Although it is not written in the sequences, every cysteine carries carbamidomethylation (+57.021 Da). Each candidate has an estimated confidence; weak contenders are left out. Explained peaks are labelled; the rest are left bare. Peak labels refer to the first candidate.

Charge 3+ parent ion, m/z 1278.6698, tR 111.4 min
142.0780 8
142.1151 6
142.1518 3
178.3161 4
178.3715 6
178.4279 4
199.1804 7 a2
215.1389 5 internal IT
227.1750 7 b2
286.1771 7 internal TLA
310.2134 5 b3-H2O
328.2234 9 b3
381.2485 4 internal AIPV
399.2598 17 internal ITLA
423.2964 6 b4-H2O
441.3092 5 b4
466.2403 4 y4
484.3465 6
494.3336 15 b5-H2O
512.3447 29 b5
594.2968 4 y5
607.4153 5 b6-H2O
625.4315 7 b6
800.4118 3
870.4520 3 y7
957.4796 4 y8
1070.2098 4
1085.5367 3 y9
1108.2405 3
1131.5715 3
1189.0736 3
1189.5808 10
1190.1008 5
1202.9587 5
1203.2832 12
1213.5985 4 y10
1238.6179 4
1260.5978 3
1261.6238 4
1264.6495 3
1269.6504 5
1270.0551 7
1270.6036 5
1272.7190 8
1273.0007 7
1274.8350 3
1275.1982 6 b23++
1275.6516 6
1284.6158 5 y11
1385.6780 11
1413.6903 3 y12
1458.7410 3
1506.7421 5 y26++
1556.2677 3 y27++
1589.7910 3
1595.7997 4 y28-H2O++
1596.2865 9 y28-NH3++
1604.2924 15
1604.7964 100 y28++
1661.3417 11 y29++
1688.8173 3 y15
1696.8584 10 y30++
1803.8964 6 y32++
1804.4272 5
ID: LITLAIPVN[Deamidated]KPGRFESFFLSSTEAQQSYLQGFSR with an M+1 precursor
Confidence: 0.90
Competing matches: none
Calculated mass: 3831.9836 Da
Backbone bonds with an ion: 16 of 33
Order taken from the database: N9-L19, S20-T22, Y28-L29, G31-R34

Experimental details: Conditions of this sample: material: tempeh; extract: SDS lysate, S-Trap tryptic peptides. Protein cleavage by trypsin. Fragmentation was carried out by HCD, with Orbitrap Exploris 480 as the instrument.